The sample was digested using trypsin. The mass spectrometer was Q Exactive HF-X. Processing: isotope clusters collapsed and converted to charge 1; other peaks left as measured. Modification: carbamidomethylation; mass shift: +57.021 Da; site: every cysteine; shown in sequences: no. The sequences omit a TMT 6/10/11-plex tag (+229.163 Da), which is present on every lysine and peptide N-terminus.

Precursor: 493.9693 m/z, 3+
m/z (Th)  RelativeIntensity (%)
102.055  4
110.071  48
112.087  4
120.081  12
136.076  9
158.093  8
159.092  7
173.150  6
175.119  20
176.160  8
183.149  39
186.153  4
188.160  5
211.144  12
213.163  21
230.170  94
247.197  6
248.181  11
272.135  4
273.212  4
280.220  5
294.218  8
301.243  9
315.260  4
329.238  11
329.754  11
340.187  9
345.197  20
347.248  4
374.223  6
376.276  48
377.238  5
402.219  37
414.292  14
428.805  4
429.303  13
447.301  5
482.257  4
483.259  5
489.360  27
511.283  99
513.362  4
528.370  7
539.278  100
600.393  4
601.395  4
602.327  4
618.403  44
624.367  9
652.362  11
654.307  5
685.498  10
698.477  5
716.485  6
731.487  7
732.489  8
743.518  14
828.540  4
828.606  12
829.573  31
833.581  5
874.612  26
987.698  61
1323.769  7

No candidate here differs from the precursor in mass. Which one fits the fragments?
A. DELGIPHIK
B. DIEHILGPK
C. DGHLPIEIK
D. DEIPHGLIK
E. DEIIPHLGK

C, which is DGHLPIEIK.

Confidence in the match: 99%
Matched peaks:
ion	m/z
immonium E	102.055
immonium H	110.071
LP-CO internal	183.149
LP internal	211.144
intact tag	230.170
PIE internal	340.187
b1	345.197
a2	374.223
y1	376.276
b2	402.219
y2	489.360
a3	511.283
b3	539.278
y3-H2O	600.393
y3	618.403
a4	624.367
b4	652.362
y4	731.487
y5	828.540